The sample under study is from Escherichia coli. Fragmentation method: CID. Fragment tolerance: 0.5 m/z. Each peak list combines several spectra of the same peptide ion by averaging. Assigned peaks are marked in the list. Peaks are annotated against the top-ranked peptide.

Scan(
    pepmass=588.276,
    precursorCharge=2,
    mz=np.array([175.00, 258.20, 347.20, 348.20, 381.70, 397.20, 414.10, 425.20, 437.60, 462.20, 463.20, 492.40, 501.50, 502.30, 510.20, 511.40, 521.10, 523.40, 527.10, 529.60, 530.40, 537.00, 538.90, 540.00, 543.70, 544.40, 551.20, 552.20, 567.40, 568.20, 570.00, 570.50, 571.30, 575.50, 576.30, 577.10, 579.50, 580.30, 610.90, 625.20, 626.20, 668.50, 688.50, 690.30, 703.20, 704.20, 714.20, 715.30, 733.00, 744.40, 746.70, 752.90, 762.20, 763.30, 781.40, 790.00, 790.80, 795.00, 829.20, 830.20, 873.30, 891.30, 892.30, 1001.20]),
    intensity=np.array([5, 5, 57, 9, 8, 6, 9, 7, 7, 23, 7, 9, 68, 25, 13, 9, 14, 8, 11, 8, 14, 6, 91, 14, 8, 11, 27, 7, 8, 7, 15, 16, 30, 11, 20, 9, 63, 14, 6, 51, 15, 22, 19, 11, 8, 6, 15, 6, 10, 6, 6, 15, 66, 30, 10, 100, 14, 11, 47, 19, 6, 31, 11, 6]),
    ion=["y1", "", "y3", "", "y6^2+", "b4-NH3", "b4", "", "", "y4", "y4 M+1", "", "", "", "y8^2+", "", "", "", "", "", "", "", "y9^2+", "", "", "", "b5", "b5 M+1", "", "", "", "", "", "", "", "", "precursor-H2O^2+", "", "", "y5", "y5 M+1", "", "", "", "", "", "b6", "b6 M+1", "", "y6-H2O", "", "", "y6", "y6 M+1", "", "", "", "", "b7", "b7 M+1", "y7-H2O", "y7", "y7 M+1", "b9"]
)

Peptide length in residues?
It has 10 residues.

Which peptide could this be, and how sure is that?
VGQEHYDTAR - 0.99

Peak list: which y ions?
y1, y3, y4, y5, y6, y7, y8 and y9.

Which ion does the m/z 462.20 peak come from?
The ion at m/z 462.20 is y4, corresponding to the last 4 residues (DTAR), charge 1+.

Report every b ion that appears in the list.
b4, b5, b6, b7 and b9.